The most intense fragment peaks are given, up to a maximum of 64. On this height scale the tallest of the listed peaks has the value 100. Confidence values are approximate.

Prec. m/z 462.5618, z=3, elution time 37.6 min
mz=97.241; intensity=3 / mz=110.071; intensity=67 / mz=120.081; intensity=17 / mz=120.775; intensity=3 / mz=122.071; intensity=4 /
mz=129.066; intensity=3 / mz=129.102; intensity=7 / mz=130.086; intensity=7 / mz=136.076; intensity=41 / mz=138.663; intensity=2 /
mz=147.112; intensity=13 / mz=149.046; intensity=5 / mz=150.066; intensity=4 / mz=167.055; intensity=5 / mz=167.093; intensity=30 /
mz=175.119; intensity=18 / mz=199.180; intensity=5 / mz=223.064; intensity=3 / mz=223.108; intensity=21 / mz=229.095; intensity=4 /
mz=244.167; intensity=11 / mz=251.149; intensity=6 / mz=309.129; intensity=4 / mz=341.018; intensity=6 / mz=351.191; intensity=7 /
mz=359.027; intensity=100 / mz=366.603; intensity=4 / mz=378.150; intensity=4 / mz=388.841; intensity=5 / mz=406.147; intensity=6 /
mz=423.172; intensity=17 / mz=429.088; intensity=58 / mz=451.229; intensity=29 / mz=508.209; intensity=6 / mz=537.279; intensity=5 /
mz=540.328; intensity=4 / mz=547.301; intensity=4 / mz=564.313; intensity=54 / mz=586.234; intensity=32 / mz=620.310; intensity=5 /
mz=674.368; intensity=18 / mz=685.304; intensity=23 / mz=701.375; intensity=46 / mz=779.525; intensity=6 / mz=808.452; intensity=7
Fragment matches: 110.071 imm(H); 120.081 imm(F); 136.076 imm(Y); 167.093 a1; 175.119 y1; 229.095 int(NN); 251.149 int(HL); 309.129 b2; 351.191 y5++; 406.147 b3-NH3; 423.172 b3; 451.229 y3; 564.313 y4; 586.234 b4; 685.304 b5; 701.375 y5
Candidates:
1) H[+57.0215]NNYVHLFER (prob. 0.45)
2) [+57.0215]-HNNYVHLFER (prob. 0.30)
Localization is not certain.
Measured neutral mass: 1384.664 Da

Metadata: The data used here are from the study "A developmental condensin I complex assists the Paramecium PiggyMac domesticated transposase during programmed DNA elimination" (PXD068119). Sample: Paramecium tetraurelia. The study asks how the Paramecium PiggyMac (Pgm) domesticated transposase and its PgmL partners are targeted during programmed DNA elimination. Proximity labelling proteomes of Pgm and PgmL4a revealed condensin I subunits, and immunoprecipitations of a developmental condensin tested its physical links to the cleavage machinery. The protein sample was treated with trypsin for digestion. Instrument = timsTOF Pro 2.